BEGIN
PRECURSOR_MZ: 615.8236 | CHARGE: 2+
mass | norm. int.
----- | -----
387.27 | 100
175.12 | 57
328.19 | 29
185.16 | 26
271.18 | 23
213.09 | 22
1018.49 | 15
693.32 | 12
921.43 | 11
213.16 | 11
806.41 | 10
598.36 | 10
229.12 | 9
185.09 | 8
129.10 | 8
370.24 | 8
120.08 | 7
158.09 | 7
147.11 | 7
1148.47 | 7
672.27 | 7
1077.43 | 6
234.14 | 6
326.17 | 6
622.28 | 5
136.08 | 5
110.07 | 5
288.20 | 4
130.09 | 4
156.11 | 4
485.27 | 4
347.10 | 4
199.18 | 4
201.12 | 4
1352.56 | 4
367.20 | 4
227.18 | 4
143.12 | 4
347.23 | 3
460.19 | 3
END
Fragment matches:
y1 +K 147.11
y2 +S 234.14
y3 +I 347.23
y5 +C[Carbamidomethyl]D 622.28
y6 +A 693.32
y7 +I 806.41
y8 +D 921.43
y9 +P 1018.49
b2 +IV 213.16
y1-H2O 129.10
y1-NH3 130.09
a2 185.16
int. PDI 326.17
int. AC[Carbamidomethyl]D 347.10
int. DIAC[Carbamidomethyl] 460.19
int. PDIAC[Carbamidomethyl]D 672.27
Rank 1: IVPDIAC[Carbamidomethyl]DISK [99%]
Elemental formula: C53H91N13O18S | Calculated mass: 1229.6326 Da | Error: +0.1 ppm | Share of listed intensity explained: 29% | Backbone bonds with an ion: 8 of 10 | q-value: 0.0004 | Precursor neutral mass: 1229.633 Da | Residues whose order the peaks leave open: I1-V2, C7-D8

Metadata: Species listed for the study: Spodoptera frugiperda and Trichoplusia ni. The sample was digested using trypsin. The peak lists were processed by MaxQuant, which moves fragments of known charge to their 1+ m/z.